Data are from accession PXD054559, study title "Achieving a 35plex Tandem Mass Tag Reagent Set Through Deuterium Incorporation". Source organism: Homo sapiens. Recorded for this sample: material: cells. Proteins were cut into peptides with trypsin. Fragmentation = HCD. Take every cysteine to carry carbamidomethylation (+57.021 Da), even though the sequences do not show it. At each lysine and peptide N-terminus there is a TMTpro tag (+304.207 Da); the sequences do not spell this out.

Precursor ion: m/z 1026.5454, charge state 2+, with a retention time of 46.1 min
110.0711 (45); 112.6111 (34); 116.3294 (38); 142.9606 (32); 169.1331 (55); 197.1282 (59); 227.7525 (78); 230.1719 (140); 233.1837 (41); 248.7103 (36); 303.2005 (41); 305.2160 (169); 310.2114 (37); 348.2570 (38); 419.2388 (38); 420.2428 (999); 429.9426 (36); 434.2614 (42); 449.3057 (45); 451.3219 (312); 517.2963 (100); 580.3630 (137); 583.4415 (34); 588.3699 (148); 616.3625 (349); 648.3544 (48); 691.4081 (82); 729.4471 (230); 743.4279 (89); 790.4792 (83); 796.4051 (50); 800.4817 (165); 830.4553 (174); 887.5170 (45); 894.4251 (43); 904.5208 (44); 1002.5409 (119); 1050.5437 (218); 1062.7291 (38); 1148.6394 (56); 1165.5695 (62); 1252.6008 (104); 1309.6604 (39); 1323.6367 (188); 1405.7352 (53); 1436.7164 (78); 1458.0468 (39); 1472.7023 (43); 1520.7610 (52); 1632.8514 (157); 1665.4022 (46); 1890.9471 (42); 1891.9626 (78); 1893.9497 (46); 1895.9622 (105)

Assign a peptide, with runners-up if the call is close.
DPVIASDGYSYEK [0.99]

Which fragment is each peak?
169.1331 = int. PV-28; 197.1282 = int. PV; 305.2160 = cleaved tag; 310.2114 = int. PVI; 420.2428 = b1; 451.3219 = y1; 517.2963 = b2; 580.3630 = y2; 588.3699 = a3; 616.3625 = b3; 729.4471 = b4; 743.4279 = y3; 800.4817 = b5; 830.4553 = y4; 887.5170 = b6; 1002.5409 = b7; 1050.5437 = y6; 1165.5695 = y7; 1252.6008 = y8; 1309.6604 = b10; 1323.6367 = y9; 1436.7164 = y10; 1632.8514 = y12

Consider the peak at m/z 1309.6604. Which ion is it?
Ion b10 is the peak at m/z 1309.6604: the first 10 residues (DPVIASDGYS), charge 1+.

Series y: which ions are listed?
y1, y2, y3, y4, y6, y7, y8, y9, y10 and y12.

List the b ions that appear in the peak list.
b1, b2, b3, b4, b5, b6, b7 and b10.

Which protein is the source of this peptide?
WD repeat, SAM and U-box domain-containing protein 1 (WDSUB1, Q8N9V3), residues 419 to 431.